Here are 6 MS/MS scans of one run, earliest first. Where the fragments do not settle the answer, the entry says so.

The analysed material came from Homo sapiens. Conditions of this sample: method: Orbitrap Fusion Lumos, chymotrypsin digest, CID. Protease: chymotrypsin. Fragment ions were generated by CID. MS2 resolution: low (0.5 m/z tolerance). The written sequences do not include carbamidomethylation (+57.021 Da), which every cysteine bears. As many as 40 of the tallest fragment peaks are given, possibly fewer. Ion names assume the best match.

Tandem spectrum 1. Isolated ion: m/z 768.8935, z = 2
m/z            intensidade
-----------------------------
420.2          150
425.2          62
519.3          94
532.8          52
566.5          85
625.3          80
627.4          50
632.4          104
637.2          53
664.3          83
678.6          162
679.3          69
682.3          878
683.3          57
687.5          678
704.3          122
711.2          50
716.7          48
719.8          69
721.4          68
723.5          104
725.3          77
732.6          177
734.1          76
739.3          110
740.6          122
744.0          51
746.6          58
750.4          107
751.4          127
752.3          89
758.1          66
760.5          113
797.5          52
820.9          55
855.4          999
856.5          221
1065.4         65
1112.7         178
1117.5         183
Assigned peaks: 425.2 -> y(3)+ +SRY, 625.3 -> y(5)+ +TV, 682.3 -> y(6)+ +G, 797.5 -> y(7)+ +N(deam), 740.6 -> b(6)+, 855.4 -> b(7)+ +N(deam), 1112.7 -> b(10)+ +GTV, 678.6 -> b(12)++ +SR, 664.3 -> y(6)-H2O+, 1065.4 -> y(9)-NH3+, 532.8 -> y(9)-H2O++, 723.5 -> b(6)-NH3+, 683.3 -> y(6)+ M+1, 856.5 -> b(7)+ M+1
Leading candidate: LNVQREN(deam)GTVSRY
Estimated probability: 90%
PTMs: deamidation on N7 | Order not shown by the fragments: L1-E6, T9-V10, S11-R12

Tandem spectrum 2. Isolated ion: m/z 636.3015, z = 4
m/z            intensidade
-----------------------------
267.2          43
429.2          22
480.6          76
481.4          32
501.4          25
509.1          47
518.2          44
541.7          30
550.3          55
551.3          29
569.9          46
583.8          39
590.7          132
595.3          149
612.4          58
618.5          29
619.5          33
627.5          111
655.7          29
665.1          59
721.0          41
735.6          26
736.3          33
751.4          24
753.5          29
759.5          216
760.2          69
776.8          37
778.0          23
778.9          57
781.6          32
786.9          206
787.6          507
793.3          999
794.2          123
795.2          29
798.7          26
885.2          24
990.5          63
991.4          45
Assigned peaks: 267.2 -> y(2)+ +TF, 550.3 -> y(5)+ +PN(deam)A, 990.5 -> y(9)+, 778.9 -> y(14)++, 595.3 -> y(16)+++ +VK, 759.5 -> b(7)+, 885.2 -> b(16)++, 590.7 -> b(16)+++, 793.3 -> b(22)+++, 991.4 -> y(9)+ M+1
Leading candidate: TREEN(deam)GAVKTHTNISESHPN(deam)ATF
Estimated probability: 80%
Competing matches: TREENGAVKTHTN(deam)ISESHPN(deam)ATF 10%
Localization is not certain.

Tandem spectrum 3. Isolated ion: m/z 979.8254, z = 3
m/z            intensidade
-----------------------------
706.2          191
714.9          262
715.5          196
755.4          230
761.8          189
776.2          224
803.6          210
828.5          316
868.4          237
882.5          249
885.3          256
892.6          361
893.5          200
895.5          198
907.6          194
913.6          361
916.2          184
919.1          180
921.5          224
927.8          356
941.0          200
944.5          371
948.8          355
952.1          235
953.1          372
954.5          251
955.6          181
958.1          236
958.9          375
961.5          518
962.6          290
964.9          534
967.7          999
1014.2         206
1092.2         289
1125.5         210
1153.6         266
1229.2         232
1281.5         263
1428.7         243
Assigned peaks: 882.5 -> y(8)+, 1153.6 -> y(11)+ +AEA, 1281.5 -> y(12)+ +Q, 913.6 -> y(17)++, 868.4 -> b(8)+, 1428.7 -> b(14)+, 714.9 -> b(14)++, 828.5 -> b(16)++ +QV, 892.6 -> b(17)++ +Q, 927.8 -> b(18)++ +A, 1092.2 -> b(21)++ +EAK, 919.1 -> b(18)-H2O++ or b(27)+++
Leading candidate: LREGKQVGSGVTTDQVQAEAKESGPTTY picked at isotope +1
Estimated probability: 90%
PTMs: none | Order not shown by the fragments: L1-G8, S9-V11, T12-D14, Q15-V16, E19-A20, E22-Y28

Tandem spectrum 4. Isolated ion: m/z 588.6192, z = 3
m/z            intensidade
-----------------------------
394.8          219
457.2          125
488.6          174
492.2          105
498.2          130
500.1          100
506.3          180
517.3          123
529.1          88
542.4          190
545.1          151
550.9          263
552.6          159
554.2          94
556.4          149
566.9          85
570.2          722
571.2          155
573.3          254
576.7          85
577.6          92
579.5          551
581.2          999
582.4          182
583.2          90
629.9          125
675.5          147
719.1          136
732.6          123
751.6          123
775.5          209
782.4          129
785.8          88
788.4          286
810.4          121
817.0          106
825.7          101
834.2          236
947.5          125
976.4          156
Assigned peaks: 492.2 -> y(4)+, 788.4 -> y(7)+ +PQA, 573.3 -> y(10)++ +MPE, 751.6 -> y(14)++, 976.4 -> b(9)+, 488.6 -> b(9)++
Leading candidate: YVTSAPMPEPQAPGRY
Estimated probability: 30%

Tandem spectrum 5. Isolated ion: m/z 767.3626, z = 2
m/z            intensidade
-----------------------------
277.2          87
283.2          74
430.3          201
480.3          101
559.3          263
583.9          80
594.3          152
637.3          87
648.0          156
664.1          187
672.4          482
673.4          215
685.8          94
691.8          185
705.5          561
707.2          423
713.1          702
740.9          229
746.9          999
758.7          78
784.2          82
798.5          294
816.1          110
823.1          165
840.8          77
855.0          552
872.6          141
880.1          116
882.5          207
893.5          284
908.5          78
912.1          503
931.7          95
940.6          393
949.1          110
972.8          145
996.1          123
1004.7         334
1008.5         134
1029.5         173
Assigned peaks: 480.3 -> y(4)+, 594.3 -> y(5)+ +N, 707.2 -> y(6)+ +L, 893.5 -> y(7)+ +W, 1008.5 -> y(8)+ +D, 637.3 -> y(10)++ +HQ, 940.6 -> b(7)+, 277.2 -> y(2)-H2O+
Leading candidate: IM(ox)HQDWLNGKEF
Estimated probability: 99%
PTMs: oxidation on M2 | Order not shown by the fragments: I1-M2, H3-Q4, G9-F12

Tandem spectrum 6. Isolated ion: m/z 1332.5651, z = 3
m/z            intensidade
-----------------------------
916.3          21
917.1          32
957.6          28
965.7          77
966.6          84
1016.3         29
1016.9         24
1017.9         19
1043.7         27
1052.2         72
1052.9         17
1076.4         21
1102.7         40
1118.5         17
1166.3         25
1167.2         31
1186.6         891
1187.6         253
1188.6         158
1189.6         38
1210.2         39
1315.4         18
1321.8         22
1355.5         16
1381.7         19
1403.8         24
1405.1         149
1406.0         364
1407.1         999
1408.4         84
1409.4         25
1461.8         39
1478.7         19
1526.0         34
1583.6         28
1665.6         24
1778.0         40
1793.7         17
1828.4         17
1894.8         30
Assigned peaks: 1118.5 -> b(9)+, 1052.2 -> b(18)++, 1102.7 -> b(19)++ +T, 1210.2 -> b(21)++ +QS, 1403.8 -> b(24)++ +NIC
Leading candidate: CKKCDPTEVELDN(deam)QIVTATQSNICDEDSATETCY
Estimated probability: 40%
Competing matches: CKKCDPTEVELDNQ(deam)IVTATQSNICDEDSATETCY 20%; CKKCDPTEVELDNQIVTATQSN(deam)ICDEDSATETCY 10%
Localization is not certain.